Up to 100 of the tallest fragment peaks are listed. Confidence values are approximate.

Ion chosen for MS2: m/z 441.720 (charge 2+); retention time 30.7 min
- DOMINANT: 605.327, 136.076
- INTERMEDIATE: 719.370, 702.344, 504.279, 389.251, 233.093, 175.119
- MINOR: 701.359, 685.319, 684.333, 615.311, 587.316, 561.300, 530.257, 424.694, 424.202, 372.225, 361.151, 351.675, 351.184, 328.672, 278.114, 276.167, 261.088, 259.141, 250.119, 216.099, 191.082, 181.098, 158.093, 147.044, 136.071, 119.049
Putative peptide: YNTDLTR, confident
Chemical formula: C37H59N11O14 | Protein's organism: Danio rerio | Neutral mass: 881.425 Da | Order taken from the database: none
Peaks accounted for: 175.119 y1; 276.167 y2; 389.251 y3; 504.279 y4; 605.327 y5; 719.370 y6; 278.114 b2; 158.093 y1-NH3; 259.141 y2-NH3; 372.225 y3-NH3; 587.316 y5-H2O; 701.359 y6-H2O; 702.344 y6-NH3; 351.184 y6-H2O++; 351.675 y6-NH3++; 261.088 b2-NH3; 361.151 b3-H2O; 250.119 a2; 216.099 int NT; 136.076 immonium Y

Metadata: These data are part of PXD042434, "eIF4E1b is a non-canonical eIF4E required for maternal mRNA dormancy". Sampled organism(s): Danio rerio. The sample was digested using trypsin. Fragmented using HCD.